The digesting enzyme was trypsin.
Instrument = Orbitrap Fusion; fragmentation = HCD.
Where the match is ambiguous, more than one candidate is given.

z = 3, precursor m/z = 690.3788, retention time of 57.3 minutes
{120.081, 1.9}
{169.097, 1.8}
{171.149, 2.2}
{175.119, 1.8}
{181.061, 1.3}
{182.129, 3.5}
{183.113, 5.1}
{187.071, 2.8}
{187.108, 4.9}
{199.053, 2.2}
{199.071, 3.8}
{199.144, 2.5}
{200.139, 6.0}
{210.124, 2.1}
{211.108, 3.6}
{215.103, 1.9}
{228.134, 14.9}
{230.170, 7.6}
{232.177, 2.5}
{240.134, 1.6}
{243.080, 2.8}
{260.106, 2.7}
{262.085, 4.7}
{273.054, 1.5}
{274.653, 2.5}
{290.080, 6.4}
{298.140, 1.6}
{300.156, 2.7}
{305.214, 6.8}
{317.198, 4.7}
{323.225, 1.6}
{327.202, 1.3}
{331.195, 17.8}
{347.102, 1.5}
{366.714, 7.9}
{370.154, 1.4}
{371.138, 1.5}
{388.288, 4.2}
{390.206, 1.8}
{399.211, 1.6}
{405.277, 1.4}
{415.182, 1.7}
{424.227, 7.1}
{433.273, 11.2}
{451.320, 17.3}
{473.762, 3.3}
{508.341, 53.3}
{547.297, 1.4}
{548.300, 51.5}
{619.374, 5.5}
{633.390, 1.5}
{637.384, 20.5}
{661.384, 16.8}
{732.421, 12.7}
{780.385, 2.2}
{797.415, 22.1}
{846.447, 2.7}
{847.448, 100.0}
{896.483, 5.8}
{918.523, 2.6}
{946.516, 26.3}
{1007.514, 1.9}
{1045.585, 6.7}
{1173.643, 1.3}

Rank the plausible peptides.
* [+304.2071]-QDLADVVQVC[+57.0215]EGK[+304.2071], 0.99

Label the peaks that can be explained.
171.149	internal VV-CO
187.071	internal AD
187.108	internal DV-CO
199.144	internal VV
200.139	internal VQ-CO
215.103	internal DV
228.134	internal VQ
260.106	internal VC[+57.0215]
262.085	internal C[+57.0215]E-CO
290.080	internal C[+57.0215]E
300.156	internal DLA
305.214	intact tag
327.202	internal VVQ
347.102	internal C[+57.0215]EG
390.206	y4-H2O^2
399.211	y4^2
405.277	a1
415.182	internal DLAD
433.273	b1
451.320	y1
508.341	y2
548.300	b2
619.374	y3-H2O
633.390	a3
637.384	y3
661.384	b3
732.421	b4
780.385	y4-NH3
797.415	y4
847.448	b5
896.483	y5
918.523	a6
946.516	b6
1007.514	y6-NH3
1045.585	b7
1173.643	b8

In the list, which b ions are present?
b1, b2, b3, b4, b5, b6, b7 and b8.

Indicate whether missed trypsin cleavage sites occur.
No, none.

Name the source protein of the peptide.
Cytoplasmic dynein 1 heavy chain 1 (Dync1h1, P38650), residues 4427 to 4439.

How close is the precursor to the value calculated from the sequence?
Calculation gives m/z 690.3779, hence an error of +1.2 ppm.